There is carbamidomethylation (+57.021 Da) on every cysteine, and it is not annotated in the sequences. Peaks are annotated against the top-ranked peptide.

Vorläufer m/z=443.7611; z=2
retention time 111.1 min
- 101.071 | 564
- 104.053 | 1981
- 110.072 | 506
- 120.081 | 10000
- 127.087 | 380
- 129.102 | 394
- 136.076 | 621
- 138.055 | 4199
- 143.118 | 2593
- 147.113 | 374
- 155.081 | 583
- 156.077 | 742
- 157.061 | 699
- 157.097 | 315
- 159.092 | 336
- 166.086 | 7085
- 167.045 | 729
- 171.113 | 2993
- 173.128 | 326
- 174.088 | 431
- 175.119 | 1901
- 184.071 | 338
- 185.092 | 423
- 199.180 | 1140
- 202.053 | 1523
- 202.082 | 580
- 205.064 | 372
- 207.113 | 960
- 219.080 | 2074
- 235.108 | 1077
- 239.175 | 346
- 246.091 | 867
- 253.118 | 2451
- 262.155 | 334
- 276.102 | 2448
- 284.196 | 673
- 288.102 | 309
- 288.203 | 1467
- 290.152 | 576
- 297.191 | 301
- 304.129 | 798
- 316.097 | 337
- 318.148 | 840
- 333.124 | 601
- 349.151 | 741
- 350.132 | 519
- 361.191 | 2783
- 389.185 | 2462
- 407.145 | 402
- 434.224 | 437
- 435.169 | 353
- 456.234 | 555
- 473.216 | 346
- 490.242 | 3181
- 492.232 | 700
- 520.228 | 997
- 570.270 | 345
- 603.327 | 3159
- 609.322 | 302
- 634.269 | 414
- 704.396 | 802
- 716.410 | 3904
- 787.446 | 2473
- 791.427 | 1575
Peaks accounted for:
- y5, 716.410
- y3, 490.242
- y4, 603.327
- b2, 171.113
- a2, 143.118
- y6, 787.446
- y1, 175.119
- b3, 284.196
- y3-NH3, 473.216
- imm W, 159.092
Best candidate: VALIWER - 0.90; or AVLLEWR - 0.05
More than one peptide fits the precursor and some of the fragments.
Modifications: none
Mass error: +0.5 ppm
Backbone bonds with an ion: 5 of 6
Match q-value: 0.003
Observed mass: 885.508 Da
Residues the ladder does not order: W5-E6

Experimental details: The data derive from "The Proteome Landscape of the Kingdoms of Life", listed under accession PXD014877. The sample: organism: Gallus gallus; fraction: high-pH fraction 7. Protein cleavage by trypsin. Fragmentation: HCD; instrument: Q Exactive.